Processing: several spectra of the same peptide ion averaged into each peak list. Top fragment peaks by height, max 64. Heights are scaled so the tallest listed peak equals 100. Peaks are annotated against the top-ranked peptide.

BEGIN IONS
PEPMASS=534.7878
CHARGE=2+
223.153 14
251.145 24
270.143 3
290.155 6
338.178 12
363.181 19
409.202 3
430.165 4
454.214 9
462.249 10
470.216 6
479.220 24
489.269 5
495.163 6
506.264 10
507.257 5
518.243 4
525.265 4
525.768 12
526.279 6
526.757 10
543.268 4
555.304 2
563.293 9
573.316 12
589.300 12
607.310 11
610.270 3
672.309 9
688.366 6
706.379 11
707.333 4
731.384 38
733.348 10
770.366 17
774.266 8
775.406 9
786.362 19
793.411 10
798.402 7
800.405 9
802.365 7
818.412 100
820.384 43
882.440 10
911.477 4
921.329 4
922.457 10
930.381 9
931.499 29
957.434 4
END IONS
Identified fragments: 818.412 (y8), 731.384 (y7), 931.499 (y9), 251.145 (b2), 363.181 (y3), 223.153 (a2), 525.768 (precursor-H2O++), 338.178 (b3), 589.300 (b6-H2O), 706.379 (b7), 607.310 (b6), 793.411 (b8), 922.457 (b9), 462.249 (y4), 506.264 (b5), 800.405 (y8-H2O), 775.406 (b8-H2O), 563.293 (y5), 526.279 (precursor-H2O++ iso1), 688.366 (b7-H2O), 270.143 (int. PAT)
Peptide call: HISPATVSEK [confident, 99%]
Formula: C46H77N13O16; Intensity explained: 58%; Cleavages seen: 8 of 9

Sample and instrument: The specimen is from Zea mays. Fragmentation: CID.